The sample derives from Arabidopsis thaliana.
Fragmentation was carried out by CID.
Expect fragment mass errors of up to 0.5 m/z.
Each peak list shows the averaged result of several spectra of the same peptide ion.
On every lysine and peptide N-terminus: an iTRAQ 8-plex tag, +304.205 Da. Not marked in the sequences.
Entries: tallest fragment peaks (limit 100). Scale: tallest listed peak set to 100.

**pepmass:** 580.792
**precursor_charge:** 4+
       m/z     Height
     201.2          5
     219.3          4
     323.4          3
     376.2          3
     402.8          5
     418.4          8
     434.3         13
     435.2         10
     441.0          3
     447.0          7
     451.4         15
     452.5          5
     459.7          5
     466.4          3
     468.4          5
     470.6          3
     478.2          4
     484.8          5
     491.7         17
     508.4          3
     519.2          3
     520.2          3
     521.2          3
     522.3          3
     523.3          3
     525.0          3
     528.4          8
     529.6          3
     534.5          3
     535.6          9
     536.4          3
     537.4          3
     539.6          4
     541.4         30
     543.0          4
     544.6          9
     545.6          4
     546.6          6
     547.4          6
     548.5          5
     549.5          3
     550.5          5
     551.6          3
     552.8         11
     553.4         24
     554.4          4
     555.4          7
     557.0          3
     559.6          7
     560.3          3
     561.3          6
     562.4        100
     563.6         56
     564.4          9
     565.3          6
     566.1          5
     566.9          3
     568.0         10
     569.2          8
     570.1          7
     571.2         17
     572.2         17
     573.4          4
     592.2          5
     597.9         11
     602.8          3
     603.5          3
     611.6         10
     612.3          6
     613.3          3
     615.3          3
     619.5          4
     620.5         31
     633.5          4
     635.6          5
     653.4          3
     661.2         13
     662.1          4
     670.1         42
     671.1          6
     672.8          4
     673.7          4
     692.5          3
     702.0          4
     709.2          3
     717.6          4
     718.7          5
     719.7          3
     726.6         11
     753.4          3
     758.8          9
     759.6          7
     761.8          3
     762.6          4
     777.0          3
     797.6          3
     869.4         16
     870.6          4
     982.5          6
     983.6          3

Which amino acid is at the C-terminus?
Arginine [R].

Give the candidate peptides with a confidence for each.
ASGDYAIVIAHNPDNDTSR, 0.99

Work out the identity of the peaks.
478.2 [y4+]; 491.7 [b7++]; 528.4 [y9++]; 541.4 [b8++]; 592.2 [y5+]; 597.9 [b9++]; 620.5 [y11++]; 670.1 [y12++]; 726.6 [y13++]; 758.8 [b12++]; 869.4 [b6+]; 870.6 [b6+ M+1]; 982.5 [b7+]; 983.6 [b7+ M+1]

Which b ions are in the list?
b6, b7, b8, b9 and b12.

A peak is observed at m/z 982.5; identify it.
At m/z 982.5: b7+, corresponding to the first 7 residues (ASGDYAI), charge 1+.